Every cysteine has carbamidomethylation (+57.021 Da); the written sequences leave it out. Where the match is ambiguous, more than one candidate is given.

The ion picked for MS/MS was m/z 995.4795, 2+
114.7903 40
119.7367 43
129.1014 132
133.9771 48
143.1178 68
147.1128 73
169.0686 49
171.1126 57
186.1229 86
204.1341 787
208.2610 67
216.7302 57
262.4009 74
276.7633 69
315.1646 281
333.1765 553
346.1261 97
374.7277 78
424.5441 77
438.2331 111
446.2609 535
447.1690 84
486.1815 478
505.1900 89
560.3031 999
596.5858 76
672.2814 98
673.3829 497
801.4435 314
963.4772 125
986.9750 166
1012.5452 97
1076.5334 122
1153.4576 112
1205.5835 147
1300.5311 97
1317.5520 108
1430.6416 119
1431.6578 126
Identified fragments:
y1 +K 147.1128
y2 +G 204.1341
y3 +E 333.1765
y4 +L 446.2609
y5 +N 560.3031
y6 +L 673.3829
y7 +Q 801.4435
y9 +M[Oxidation]Q 1076.5334
y10 +E 1205.5835
b2 +IG 171.1126
b13 1430.6416
y1-H2O 129.1014
y2-H2O 186.1229
y3-H2O 315.1646
y9-CH4SO 1012.5452
b5-NH3 438.2331
a2 143.1178
parent-CH4SO 2+ 963.4772
parent-NH3 2+ 986.9750
Ranking:
1. IGIGNSDQEM[Oxidation]QQLNLEGK, 99%
PTMs: oxidation on M10
Elemental formula: C81H136N24O32S
Calculated monoisotopic mass: 1988.9473 Da
Explained intensity: 73%
Cleavages seen: 10 of 17
Species: Homo sapiens
Precursor neutral mass: 1988.944 Da

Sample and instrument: Taxonomy: Homo sapiens. Fragmentation technique: HCD.